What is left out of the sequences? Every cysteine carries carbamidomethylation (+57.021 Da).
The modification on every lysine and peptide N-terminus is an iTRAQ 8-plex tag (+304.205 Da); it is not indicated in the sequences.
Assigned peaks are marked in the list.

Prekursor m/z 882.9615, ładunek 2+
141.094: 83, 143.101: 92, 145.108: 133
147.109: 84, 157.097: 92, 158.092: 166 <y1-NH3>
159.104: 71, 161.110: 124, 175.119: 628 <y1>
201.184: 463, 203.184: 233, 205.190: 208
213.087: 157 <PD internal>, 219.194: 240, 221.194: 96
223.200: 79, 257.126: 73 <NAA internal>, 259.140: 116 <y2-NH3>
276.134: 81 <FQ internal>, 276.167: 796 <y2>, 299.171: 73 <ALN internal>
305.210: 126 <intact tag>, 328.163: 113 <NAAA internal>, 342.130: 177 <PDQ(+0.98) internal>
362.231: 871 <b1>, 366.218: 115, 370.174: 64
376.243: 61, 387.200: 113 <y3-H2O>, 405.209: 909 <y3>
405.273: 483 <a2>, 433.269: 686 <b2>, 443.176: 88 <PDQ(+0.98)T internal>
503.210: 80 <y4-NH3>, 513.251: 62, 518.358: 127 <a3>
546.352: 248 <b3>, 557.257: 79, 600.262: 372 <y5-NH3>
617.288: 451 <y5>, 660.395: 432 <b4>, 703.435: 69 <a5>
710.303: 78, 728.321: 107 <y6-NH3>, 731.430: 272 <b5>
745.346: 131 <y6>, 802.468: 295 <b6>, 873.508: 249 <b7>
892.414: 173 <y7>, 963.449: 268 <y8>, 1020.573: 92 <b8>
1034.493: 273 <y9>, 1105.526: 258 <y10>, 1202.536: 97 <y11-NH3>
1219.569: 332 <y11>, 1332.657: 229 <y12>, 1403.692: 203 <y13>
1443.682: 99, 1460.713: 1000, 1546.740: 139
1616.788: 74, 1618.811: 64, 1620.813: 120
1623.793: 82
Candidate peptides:
1. GALNAAAFQPDQ(+0.98)TR (confident, 99%)
Modifications: deamidation on Q12 | Formula: C69[13C]7H121N22[15N]O25 | Calculated mass: 1763.9109 Da | Mass error: -1.4 ppm | Matched intensity: 72% | Bonds covered: 12 of 13 | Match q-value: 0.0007 | Order taken from the database: P10-D11

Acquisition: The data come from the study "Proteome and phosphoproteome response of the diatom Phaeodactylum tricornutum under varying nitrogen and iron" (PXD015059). Organism: Phaeodactylum tricornutum. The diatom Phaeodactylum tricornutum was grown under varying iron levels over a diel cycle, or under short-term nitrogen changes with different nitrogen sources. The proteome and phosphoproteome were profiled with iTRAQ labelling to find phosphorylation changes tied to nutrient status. Experimental condition: material: cells. The protease used was trypsin. The mass spectrometer used for acquisition was LTQ Orbitrap Velos.